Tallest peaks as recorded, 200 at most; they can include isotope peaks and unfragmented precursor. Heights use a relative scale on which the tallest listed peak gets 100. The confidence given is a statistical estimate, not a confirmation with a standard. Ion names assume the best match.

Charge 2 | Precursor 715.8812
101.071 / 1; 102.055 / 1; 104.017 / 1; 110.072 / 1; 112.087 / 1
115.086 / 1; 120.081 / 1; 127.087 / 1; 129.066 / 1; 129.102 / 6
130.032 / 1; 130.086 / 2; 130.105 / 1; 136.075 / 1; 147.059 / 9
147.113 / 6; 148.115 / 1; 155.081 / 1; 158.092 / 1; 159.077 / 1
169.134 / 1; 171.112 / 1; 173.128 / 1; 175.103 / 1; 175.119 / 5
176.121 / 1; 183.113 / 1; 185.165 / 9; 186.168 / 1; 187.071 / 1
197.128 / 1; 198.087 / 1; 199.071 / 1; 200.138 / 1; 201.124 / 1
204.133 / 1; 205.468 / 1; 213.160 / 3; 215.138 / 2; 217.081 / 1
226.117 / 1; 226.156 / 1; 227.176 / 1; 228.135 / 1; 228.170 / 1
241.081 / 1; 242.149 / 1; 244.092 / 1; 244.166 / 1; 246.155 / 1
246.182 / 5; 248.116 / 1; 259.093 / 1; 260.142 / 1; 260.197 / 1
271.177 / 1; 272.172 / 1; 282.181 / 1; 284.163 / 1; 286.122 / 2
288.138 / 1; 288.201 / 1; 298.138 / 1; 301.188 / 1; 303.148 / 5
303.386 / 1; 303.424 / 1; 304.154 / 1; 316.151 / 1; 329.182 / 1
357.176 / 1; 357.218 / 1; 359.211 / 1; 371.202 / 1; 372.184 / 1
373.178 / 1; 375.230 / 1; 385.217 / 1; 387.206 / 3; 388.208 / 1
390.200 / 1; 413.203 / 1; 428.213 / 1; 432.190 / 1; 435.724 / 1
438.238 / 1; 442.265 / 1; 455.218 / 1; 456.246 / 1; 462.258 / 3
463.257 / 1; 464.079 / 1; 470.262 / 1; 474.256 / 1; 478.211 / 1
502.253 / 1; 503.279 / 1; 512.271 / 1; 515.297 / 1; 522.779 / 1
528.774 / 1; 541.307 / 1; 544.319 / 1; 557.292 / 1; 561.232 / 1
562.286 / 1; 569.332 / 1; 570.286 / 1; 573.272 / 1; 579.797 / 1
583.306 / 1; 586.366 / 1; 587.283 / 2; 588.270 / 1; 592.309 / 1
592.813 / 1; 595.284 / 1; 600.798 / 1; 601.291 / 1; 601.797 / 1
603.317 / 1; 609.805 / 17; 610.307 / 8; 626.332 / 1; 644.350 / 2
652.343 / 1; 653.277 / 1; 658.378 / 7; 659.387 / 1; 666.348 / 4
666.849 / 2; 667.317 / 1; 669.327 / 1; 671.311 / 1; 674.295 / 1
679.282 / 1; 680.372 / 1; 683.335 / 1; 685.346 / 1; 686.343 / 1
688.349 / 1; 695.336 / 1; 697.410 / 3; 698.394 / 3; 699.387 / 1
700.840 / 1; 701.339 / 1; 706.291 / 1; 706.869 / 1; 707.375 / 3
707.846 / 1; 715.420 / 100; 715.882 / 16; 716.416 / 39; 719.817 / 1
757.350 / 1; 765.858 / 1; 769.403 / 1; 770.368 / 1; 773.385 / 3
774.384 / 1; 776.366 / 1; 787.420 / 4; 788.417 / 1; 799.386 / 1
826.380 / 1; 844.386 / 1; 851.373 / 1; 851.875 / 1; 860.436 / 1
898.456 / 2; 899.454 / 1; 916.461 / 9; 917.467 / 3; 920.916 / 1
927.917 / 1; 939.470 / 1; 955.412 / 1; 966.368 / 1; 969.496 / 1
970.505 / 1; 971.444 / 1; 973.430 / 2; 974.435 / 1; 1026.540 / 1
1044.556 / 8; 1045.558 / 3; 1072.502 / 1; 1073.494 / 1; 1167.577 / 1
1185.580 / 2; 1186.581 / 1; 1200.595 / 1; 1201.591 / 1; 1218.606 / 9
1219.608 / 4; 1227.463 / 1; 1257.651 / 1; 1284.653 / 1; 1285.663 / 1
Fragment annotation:
y1 147.113
y2 246.182
y4 462.258
y6 658.378
y7 787.420
y8 916.461
y9 1044.556
y9^2+ 522.779
y10 1218.606
y10^2+ 609.805
y11^2+ 666.348
b2 213.160
b3 387.206
b4 515.297
b5 644.350
b6 773.385
b7^2+ 435.724
b9^2+ 528.774
b10 1185.580
b11 1284.653
y1-H2O 129.102
y1-NH3 130.086
y2-H2O 228.170
y3-H2O 357.218
y7-H2O 769.403
y8-H2O 898.456
y9-H2O 1026.540
y10-H2O 1200.595
y10-H2O^2+ 600.798
y10-NH3^2+ 601.291
b5-H2O 626.332
b10-H2O 1167.577
a2 185.165
a3 359.211
precursor-H2O^2+ 706.869
precursor-NH3^2+ 707.375
precursor^2+ 715.882
internal PV-CO 169.134
internal PV 197.128
internal SE-H2O 199.071
internal SE 217.081
internal EE-H2O 241.081
internal EE 259.093
internal IC(pam)-CO 260.142
internal PVS 284.163
internal IC(pam) 288.138
internal VSE-H2O 298.138
internal C(pam)K 303.148
internal VSE 316.151
internal EPVS 413.203
internal C(pam)KE 432.190
internal PVSEV 512.271
internal C(pam)KEE 561.232
imm E 102.055
y1-H2O iso1 130.105
y1 iso1 148.115
a2 iso1 186.168
internal C(pam)K iso1 304.154
b3 iso1 388.208
y4 iso1 463.257
y10-NH3^2+ iso1 601.797
y10^2+ iso1 610.307
y6 iso1 659.387
y11^2+ iso1 666.849
b6 iso1 774.384
y7 iso1 788.417
y8-H2O iso1 899.454
y8 iso1 917.467
y9 iso1 1045.558
b10 iso1 1186.581
y10-H2O iso1 1201.591
y10 iso1 1219.608
b11 iso1 1285.663
Interpretation: VIC(pam)KEEPVSEVK
ID confidence: 99%
Mods: propionamide on C3
Molecular formula: C62H107N15O21S
Calculated monoisotopic mass: 1429.7487 Da
Matched intensity: 44%
Backbone bonds with an ion: 11 of 11
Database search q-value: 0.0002
Source protein: Formin-binding protein 4 (FNBP4, Q8N3X1)
Species: Homo sapiens
Measured neutral mass: 1429.748 Da
Order not fixed by the main ion series: none

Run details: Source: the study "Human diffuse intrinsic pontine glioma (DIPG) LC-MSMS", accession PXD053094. The sample analysed here came from Homo sapiens. Experimental condition: material: anti-Flag immunoprecipitate from whole-cell lysate; extract: Flag affinity pull-down, SDS-PAGE gel bands. The digestion used trypsin. Spectra were recorded on Q Exactive HF using HCD fragmentation.